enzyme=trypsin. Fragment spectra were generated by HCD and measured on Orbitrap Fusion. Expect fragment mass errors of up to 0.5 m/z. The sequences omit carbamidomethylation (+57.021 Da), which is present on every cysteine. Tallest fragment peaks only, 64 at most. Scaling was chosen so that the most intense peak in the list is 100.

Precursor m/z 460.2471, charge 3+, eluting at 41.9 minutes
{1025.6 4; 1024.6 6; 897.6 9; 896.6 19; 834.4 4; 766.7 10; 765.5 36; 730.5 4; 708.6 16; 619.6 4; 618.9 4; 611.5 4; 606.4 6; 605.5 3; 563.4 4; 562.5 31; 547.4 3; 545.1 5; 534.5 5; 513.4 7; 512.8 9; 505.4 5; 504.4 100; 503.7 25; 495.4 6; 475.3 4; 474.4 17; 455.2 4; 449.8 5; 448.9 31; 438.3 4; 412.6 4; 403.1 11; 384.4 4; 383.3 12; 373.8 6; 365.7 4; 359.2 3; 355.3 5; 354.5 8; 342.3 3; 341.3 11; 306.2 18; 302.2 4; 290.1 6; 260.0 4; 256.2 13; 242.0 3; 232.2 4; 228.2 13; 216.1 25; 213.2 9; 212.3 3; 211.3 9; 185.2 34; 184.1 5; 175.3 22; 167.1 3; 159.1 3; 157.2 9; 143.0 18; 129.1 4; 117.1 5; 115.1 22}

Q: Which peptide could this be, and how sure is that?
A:
* AALVQMGPHAIDR: almost certain

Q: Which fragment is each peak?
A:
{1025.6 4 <y(9) iso1>; 1024.6 6 <y(9)>; 897.6 9 <y(8) iso1>; 896.6 19 <y(8)>; 834.4 4 <unassigned>; 766.7 10 <y(7) iso1>; 765.5 36 <y(7)>; 730.5 4 <unassigned>; 708.6 16 <y(6)>; 619.6 4 <unassigned>; 618.9 4 <y(11)^2+>; 611.5 4 <y(5)>; 606.4 6 <unassigned>; 605.5 3 <unassigned>; 563.4 4 <unassigned>; 562.5 31 <y(10)^2+>; 547.4 3 <unassigned>; 545.1 5 <unassigned>; 534.5 5 <unassigned>; 513.4 7 <unassigned>; 512.8 9 <y(9)^2+>; 505.4 5 <unassigned>; 504.4 100 <unassigned>; 503.7 25 <unassigned>; 495.4 6 <unassigned>; 475.3 4 <y(4) iso1>; 474.4 17 <y(4)>; 455.2 4 <unassigned>; 449.8 5 <unassigned>; 448.9 31 <y(8)^2+>; 438.3 4 <unassigned>; 412.6 4 <unassigned>; 403.1 11 <y(3)>; 384.4 4 <unassigned>; 383.3 12 <y(7)^2+>; 373.8 6 <unassigned>; 365.7 4 <unassigned>; 359.2 3 <unassigned>; 355.3 5 <b(4)>; 354.5 8 <unassigned>; 342.3 3 <unassigned>; 341.3 11 <unassigned>; 306.2 18 <y(5)^2+>; 302.2 4 <unassigned>; 290.1 6 <unassigned>; 260.0 4 <unassigned>; 256.2 13 <b(3)>; 242.0 3 <unassigned>; 232.2 4 <unassigned>; 228.2 13 <a(3)>; 216.1 25 <unassigned>; 213.2 9 <unassigned>; 212.3 3 <unassigned>; 211.3 9 <unassigned>; 185.2 34 <unassigned>; 184.1 5 <unassigned>; 175.3 22 <y(1)>; 167.1 3 <unassigned>; 159.1 3 <unassigned>; 157.2 9 <y(1)-H2O>; 143.0 18 <b(2)>; 129.1 4 <unassigned>; 117.1 5 <unassigned>; 115.1 22 <a(2)>}

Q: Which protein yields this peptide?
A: Chorismate synthase (aroC, A9W6U7), residues 159 to 171.

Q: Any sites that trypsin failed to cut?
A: Zero missed sites.

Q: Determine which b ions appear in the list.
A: b2, b3 and b4.